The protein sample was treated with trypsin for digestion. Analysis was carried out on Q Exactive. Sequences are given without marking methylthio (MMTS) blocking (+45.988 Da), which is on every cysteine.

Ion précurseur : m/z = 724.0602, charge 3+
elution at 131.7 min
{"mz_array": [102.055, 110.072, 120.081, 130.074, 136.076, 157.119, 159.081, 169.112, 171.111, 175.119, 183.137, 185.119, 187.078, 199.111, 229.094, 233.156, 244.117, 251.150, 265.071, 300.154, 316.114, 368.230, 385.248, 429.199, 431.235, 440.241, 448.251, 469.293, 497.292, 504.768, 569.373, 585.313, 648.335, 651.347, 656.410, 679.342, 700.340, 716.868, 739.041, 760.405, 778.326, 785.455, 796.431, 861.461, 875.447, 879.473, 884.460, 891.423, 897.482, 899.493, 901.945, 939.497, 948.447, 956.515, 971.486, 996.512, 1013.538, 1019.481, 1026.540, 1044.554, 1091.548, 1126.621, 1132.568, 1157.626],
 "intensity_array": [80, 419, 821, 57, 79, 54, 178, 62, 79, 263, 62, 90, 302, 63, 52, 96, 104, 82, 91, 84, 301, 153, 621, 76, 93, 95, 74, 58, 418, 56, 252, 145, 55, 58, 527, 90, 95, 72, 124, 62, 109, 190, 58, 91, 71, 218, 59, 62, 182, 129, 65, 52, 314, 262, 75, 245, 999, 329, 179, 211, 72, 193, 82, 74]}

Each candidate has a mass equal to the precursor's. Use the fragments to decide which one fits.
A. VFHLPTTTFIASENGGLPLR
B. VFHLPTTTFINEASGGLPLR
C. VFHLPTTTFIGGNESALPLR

C. Looking at matched b and y ions, we get 9 for A, 10 for B and 14 for C.

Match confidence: 99%
Annotation: 102.055 is E immonium; 110.072 is H immonium; 120.081 is F immonium; 171.111 is int(IG); 175.119 is y1; 229.094 is int(GGN); 251.150 is int(HL); 300.154 is int(PTT); 368.230 is y3-NH3; 385.248 is y3; 440.241 is b8-H2O++; 469.293 is a4; 497.292 is b4; 569.373 is y5; 656.410 is y6; 785.455 is y7; 796.431 is b7; 879.473 is b8-H2O; 884.460 is b17-H2O++; 897.482 is b8; 899.493 is y8; 939.497 is y9-NH3; 956.515 is y9; 996.512 is y10-NH3; 1013.538 is y10; 1026.540 is b9-H2O; 1044.554 is b9; 1126.621 is y11; 1157.626 is b10
Further peaks fit a co-eluting peptide: DAEIAGLMEDLDR (2+), giving 316.114 is b3; 429.199 is b4; 891.423 is y7; 948.447 is y8; 1019.481 is y9; 1132.568 is y10